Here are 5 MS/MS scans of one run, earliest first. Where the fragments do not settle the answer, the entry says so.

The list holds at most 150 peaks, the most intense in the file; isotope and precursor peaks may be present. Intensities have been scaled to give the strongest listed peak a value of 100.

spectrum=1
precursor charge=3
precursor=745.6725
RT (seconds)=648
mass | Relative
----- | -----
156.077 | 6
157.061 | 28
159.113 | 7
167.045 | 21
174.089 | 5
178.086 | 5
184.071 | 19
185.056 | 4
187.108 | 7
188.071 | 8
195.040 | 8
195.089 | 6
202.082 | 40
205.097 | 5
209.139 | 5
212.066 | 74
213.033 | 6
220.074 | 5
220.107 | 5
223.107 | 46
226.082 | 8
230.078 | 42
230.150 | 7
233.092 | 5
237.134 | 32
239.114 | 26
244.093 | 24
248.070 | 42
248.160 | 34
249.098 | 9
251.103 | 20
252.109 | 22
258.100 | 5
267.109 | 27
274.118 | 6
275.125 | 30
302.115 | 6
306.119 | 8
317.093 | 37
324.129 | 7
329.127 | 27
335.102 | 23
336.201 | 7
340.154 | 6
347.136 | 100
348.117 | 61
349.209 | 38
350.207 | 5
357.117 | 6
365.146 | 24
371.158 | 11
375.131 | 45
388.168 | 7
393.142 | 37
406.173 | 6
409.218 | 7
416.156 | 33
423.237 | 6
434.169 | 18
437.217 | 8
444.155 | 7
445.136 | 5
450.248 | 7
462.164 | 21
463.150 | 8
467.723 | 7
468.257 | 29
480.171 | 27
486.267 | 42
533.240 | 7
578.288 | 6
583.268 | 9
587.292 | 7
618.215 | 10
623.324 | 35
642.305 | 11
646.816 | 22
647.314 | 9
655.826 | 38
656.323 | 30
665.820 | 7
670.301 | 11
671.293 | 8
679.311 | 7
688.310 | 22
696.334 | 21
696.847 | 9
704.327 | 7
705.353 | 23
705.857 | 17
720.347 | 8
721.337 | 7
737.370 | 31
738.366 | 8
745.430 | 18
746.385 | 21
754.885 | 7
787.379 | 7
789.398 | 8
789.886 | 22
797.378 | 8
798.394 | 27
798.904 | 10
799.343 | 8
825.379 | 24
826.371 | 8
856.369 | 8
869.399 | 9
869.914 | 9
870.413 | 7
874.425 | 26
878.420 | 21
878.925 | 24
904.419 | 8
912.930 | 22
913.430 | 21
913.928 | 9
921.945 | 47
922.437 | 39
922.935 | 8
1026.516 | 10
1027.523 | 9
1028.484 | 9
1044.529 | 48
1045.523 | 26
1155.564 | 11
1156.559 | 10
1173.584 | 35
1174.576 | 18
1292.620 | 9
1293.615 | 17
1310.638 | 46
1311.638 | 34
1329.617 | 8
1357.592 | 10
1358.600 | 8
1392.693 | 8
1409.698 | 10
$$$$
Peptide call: [+27.9949]-NSYSC[+57.0215]SVVHEGLHNHHTTK (prob. 0.85); another sequence or form (prob. 0.15)
Precursor mass error: +1.5 ppm | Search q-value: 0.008
Peak assignments: internal C[+57.0215]SV at 347.136, b2-H2O at 212.066, y9 at 1044.529, y16 2+ at 921.945, internal SY-CO at 223.107, y11 at 1310.638, b3-H2O at 375.131, b2 at 230.078, internal SC[+57.0215] at 248.070, y4 at 486.267, a2 at 202.082, y11 2+ at 655.826, y3 at 349.209, b3 at 393.142, internal SC[+57.0215]S-H2O at 317.093, y10 at 1173.584, y5 at 623.324, y2 at 248.160, y11 iso1 at 1311.638, internal VH at 237.134, y6 at 737.370, y11 2+ iso1 at 656.323, internal HH at 275.125, y4-H2O at 468.257, internal HE at 267.109, internal C[+57.0215]SV-H2O at 329.127, y14 2+ at 798.394, b4 at 480.171, y7 at 874.425, internal HT at 239.114, a3 at 365.146, y15 2+ iso1 at 878.925, internal SC[+57.0215]S at 335.102, y12 2+ at 705.353, y11-H2O 2+ at 646.816, internal HN at 252.109, y14-NH3 2+ at 789.886, y16-H2O 2+ at 912.930, y16-H2O 2+ iso1 at 913.430, y15 2+ at 878.420, b4-H2O at 462.164, internal SY at 251.103, internal SC[+57.0215]SV at 434.169, y12 2+ iso1 at 705.857, y11-NH3 at 1293.615, y10-H2O at 1155.564, y10-H2O iso1 at 1156.559, y12 at 1409.698, y9-H2O at 1026.516, y11-H2O 2+ iso1 at 647.314, y12-NH3 2+ at 696.847, y9-H2O iso1 at 1027.523, y15-NH3 2+ at 869.914, y11-H2O at 1292.620, y16-H2O 2+ iso2 at 913.928, y15-H2O 2+ at 869.399, internal HE-H2O at 249.098, y6-NH3 at 720.347, internal HEGL at 437.217, y14-H2O 2+ at 789.398, b4-NH3 at 463.150, internal HEG-H2O at 306.119, y12-NH3 at 1392.693, y15-NH3 2+ iso1 at 870.413, internal SV-CO at 159.113, internal VVH at 336.201, y2-H2O at 230.150, y13 2+ at 754.885, y10 2+ at 587.292, internal HEG at 324.129, internal SV at 187.108, y10-H2O 2+ at 578.288, internal SVVH at 423.237, internal VH-CO at 209.139, internal SC[+57.0215]-CO at 220.074, internal SY-H2O at 233.092

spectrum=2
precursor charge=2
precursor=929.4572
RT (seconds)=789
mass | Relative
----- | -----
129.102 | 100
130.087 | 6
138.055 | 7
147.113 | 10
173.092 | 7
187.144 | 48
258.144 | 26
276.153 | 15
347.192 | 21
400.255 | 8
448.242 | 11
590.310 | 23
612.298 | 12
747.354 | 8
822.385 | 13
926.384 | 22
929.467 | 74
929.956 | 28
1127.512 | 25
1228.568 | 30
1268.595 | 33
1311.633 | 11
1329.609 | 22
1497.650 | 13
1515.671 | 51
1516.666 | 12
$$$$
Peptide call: TLKGETTTEAVDAATAEK with a sodium ion in place of a proton (+21.982 Da); the site is not settled (prob. 0.90)
Peak assignments: y1-H2O at 129.102, y15 at 1515.671, a2 at 187.144, b12 at 1268.595, y12 at 1228.568, y2-H2O at 258.144, y11 at 1127.512, y6 at 590.310, y13 at 1329.609, y3 at 347.192, y2 at 276.153, y15-H2O at 1497.650, y16 2+ at 822.385, y15 iso1 at 1516.666, y4 at 448.242, y1 at 147.113, b15-H2O 2+ at 747.354, b4 at 400.255, internal AT at 173.092, y1-NH3 at 130.087

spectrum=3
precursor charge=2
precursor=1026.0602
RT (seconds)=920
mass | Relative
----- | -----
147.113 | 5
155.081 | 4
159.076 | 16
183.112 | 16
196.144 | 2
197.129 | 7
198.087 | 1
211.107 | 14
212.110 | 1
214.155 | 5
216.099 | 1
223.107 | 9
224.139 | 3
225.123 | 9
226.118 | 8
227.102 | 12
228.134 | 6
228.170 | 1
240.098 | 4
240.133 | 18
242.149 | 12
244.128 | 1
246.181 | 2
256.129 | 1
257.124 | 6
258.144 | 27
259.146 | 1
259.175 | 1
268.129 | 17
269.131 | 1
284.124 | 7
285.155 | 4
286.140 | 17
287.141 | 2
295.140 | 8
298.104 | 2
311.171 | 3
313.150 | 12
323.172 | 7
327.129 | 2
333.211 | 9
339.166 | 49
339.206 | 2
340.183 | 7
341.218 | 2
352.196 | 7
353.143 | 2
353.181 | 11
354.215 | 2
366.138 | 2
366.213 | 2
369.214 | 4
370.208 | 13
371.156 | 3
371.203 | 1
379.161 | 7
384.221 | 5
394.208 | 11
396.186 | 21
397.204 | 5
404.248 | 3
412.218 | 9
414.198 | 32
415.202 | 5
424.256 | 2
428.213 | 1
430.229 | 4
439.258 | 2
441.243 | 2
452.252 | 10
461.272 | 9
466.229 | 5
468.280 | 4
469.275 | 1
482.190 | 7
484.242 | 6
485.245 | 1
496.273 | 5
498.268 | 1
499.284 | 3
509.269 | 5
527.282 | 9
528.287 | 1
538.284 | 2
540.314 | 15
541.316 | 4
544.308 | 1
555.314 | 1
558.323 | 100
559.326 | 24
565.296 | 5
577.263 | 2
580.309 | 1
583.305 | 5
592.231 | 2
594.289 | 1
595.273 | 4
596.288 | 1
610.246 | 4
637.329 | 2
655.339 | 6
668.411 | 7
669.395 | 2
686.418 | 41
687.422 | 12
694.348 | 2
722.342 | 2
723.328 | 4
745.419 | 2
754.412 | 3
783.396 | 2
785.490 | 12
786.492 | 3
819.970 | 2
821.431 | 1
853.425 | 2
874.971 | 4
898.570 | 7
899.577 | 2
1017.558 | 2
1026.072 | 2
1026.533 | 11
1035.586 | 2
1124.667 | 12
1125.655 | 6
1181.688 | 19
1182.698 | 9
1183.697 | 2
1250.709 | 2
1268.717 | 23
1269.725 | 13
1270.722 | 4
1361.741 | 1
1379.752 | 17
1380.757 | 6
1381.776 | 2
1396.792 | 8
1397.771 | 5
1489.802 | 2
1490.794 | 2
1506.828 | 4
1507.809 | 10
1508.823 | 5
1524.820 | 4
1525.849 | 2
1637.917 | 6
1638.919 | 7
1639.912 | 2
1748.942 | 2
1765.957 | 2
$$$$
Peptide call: E[+57.0215]VQLQQSGPELVKPGASVK (prob. 0.40); [+57.0215]-EVQLQQSGPELVKPGASVK (prob. 0.30); another sequence or form (prob. 0.30)
Peak assignments, assuming the first: y6 at 558.323, y7 at 686.418, b3 at 414.198, a2 at 258.144, y6 iso1 at 559.326, y13 at 1268.717, b3-H2O at 396.186, y12 at 1181.688, y14-NH3 at 1379.752, b2 at 286.140, b2-H2O at 268.129, a1 at 159.076, y6-H2O at 540.314, internal QLQ at 370.208, y13 iso1 at 1269.725, y8 at 785.490, internal PE at 227.102, internal QL at 242.149, y7 iso1 at 687.422, y11 at 1124.667, internal PGAS at 313.150, y15-NH3 at 1507.809, internal PGASV at 412.218, y5 at 461.272, b4 at 527.282, y3 at 333.211, y12 iso1 at 1182.698, internal PGA at 226.118, internal PEL at 340.183, y9 at 898.570, y16 iso1 at 1638.919, y7-H2O at 668.411, internal GPE at 284.124, y14-NH3 iso1 at 1380.757, internal VQ at 228.134, internal QQ at 257.124, y16 at 1637.917, b5 at 655.339, b4-H2O at 509.269, internal QL-CO at 214.155, internal GPEL at 397.204, y15-NH3 iso1 at 1508.823, y1 at 147.113, b3 iso1 at 415.202, y6-H2O iso1 at 541.316, y15 at 1524.820, y17-NH3 2+ at 874.971, y13 iso2 at 1270.722, internal GP at 155.081, y15-H2O at 1506.828, y4 at 404.248, y15-NH3 2+ at 754.412, y8 iso1 at 786.492, internal SGPE at 371.156, a4 at 499.284, b5-H2O at 637.329, y12 iso2 at 1183.697, y2 at 246.181, y16 iso2 at 1639.912, y17-NH3 at 1748.942, b6 at 783.396, b2 iso1 at 287.141, internal PELV at 439.258, y9 iso1 at 899.577, internal VQL at 341.218, internal KPGA at 354.215, y13-H2O at 1250.709, y7-NH3 at 669.395, a2 iso1 at 259.146, internal VQLQ at 469.275, b2-H2O iso1 at 269.131, internal QS-H2O at 198.087, internal QS at 216.099, y2-H2O at 228.170, internal QLQQ at 498.268, b4 iso1 at 528.287

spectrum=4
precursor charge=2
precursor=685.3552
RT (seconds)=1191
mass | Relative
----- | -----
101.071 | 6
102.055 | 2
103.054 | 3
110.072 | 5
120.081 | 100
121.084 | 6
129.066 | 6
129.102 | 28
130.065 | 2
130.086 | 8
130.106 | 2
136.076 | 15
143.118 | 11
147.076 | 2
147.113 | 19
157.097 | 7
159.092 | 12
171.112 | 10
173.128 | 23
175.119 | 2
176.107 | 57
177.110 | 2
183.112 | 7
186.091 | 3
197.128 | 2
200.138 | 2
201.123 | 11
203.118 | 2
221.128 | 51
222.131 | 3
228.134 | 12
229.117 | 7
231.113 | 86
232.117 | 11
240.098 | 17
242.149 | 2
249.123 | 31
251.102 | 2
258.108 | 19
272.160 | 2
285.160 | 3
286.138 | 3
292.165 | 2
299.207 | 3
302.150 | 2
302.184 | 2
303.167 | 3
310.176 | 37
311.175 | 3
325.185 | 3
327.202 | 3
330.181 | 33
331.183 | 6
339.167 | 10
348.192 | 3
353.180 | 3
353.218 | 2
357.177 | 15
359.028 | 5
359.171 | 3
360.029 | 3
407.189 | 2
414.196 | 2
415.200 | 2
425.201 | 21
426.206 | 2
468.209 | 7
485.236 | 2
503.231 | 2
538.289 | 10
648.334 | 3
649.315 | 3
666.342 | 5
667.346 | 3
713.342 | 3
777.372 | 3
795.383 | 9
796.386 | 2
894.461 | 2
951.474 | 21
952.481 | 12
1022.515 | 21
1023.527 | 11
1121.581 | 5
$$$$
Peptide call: TFVQE[+57.0215]LERYK (prob. 0.20); TFVQELE[+57.0215]RYK (prob. 0.20); another sequence or form (prob. 0.60)
Peak assignments, assuming the first: imm. F at 120.081, b2-H2O at 231.113, a2 at 221.128, y2 at 310.176, b3-H2O at 330.181, b2 at 249.123, y1-H2O at 129.102, y1 at 147.113, imm. Y at 136.076, internal VQ at 228.134, b2-H2O iso1 at 232.117, y1-NH3 at 130.086, imm. Q at 101.071, imm. F iso1 at 121.084, b3-H2O iso1 at 331.183, a2 iso1 at 222.131, b3 at 348.192, internal VQE[+57.0215] at 414.196, y6 at 894.461, y2-H2O at 292.165, imm. E at 102.055, internal VQ-CO at 200.138, y1-H2O iso1 at 130.106

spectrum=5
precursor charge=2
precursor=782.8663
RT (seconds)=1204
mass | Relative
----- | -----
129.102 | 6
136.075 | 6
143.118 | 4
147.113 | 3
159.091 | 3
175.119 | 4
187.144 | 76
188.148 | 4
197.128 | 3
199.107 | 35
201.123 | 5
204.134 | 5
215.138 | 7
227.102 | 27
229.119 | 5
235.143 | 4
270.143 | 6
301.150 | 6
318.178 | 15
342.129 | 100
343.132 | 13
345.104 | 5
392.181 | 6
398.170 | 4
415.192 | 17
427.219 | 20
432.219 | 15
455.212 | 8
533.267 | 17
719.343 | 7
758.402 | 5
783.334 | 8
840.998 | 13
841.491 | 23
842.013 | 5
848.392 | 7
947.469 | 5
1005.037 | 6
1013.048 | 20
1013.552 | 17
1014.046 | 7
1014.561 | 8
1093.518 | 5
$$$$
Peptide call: PEDIYVEWTNNGK (prob. 0.99)
Precursor mass error: -1.6 ppm | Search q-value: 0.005
Peak assignments: b3 at 342.129, a2 at 199.107, b2 at 227.102, a4 at 427.219, y4-NH3 at 415.192, y5 at 533.267, y3 at 318.178, y4 at 432.219, b3 iso1 at 343.132, b4 at 455.212, y6 at 719.343, y7 at 848.392, y1-H2O at 129.102, imm. Y at 136.075, internal DIY at 392.181, y3-NH3 at 301.150, internal DI at 229.119, y2 at 204.134, internal DI-CO at 201.123, y1 at 147.113, imm. W at 159.091

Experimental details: Species of origin: Homo sapiens. Experimental condition: strain: MCF-7; material: nuclear extract; extract: immunoprecipitate. The sample was digested using trypsin. Instrument and fragmentation method: Q Exactive, HCD.